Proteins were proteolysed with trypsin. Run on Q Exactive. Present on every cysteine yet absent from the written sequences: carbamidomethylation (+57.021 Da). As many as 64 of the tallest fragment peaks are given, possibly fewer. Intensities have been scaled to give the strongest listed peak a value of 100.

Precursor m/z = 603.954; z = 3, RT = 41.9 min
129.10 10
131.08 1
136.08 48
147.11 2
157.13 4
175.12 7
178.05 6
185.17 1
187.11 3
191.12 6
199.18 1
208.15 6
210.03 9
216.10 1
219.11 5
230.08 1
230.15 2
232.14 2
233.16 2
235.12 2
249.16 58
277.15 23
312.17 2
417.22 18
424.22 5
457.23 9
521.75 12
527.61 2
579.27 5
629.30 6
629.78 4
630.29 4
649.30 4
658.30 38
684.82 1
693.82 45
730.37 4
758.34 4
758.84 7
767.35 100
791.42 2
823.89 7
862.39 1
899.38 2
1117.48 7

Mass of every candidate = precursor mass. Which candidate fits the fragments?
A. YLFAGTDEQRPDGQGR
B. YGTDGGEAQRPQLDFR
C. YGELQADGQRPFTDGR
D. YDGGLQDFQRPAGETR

A = YLFAGTDEQRPDGQGR. b and y ions with a match: 14 for A, 3 for B, 3 for C and 2 for D.

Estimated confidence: 99%
Ions assigned:
m/z 136.08: imm. Y
m/z 175.12: y1
m/z 191.12: int(FA-28)
m/z 219.11: int(FA)
m/z 232.14: y2
m/z 249.16: a2
m/z 277.15: b2
m/z 417.22: y4
m/z 424.22: b3
m/z 457.23: y8(2+)
m/z 521.75: y9(2+)
m/z 579.27: y10(2+)
m/z 629.30: y6
m/z 629.78: y11(2+)
m/z 630.29: y11(2+)+i
m/z 649.30: y12-18(2+)
m/z 658.30: y12(2+)
m/z 684.82: y13-18(2+)
m/z 693.82: y13(2+)
m/z 758.34: y14-18(2+)
m/z 758.84: y14-17(2+)
m/z 767.35: y14(2+)
m/z 823.89: y15(2+)